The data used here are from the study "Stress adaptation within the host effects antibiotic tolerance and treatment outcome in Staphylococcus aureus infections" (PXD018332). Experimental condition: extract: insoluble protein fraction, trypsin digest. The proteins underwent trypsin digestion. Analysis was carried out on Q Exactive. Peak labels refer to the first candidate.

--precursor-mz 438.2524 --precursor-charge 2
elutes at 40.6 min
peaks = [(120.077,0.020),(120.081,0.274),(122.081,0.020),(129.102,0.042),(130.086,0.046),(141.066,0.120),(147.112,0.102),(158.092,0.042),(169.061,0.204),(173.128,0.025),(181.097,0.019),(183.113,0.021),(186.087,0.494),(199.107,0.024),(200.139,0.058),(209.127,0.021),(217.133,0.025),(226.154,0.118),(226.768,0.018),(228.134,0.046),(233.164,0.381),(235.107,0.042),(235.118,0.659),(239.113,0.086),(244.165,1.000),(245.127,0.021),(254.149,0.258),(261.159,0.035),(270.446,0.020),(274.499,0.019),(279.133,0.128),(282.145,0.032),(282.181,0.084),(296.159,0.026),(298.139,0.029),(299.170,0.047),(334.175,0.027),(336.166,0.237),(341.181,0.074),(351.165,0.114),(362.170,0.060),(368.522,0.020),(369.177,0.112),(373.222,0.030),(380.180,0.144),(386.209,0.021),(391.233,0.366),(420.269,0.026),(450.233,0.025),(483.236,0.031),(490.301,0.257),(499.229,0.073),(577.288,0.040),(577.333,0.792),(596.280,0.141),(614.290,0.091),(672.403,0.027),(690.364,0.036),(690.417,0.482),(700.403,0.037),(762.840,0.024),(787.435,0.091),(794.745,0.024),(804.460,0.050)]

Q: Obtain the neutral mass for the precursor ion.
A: By the relation M = (m/z − 1.00728) × 2, M is 874.490 Da.

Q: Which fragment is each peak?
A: 147.112: y_1 +K; 244.165: y_2 +P; 391.233: y_3 +F; 490.301: y_4 +V; 577.333: y_5 +S; 690.417: y_6 +I; 804.460: y_7 +N; 186.087: b_2 +AN; 299.170: b_3 +I; 129.102: y_1-18; 130.086: y_1-17; 226.154: y_2-18; 373.222: y_3-18; 672.403: y_6-18; 787.435: y_7-17; 169.061: b_2-17; 282.145: b_3-17; 369.177: b_4-17; 158.092: a_2; 200.139: int. NI-28; 217.133: int. FP-28; 228.134: int. NI; 245.127: int. FP; 334.175: int. SVF; 120.081: immonium F

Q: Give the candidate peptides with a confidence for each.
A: ANISVFPK (99%)

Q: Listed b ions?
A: b2 and b3.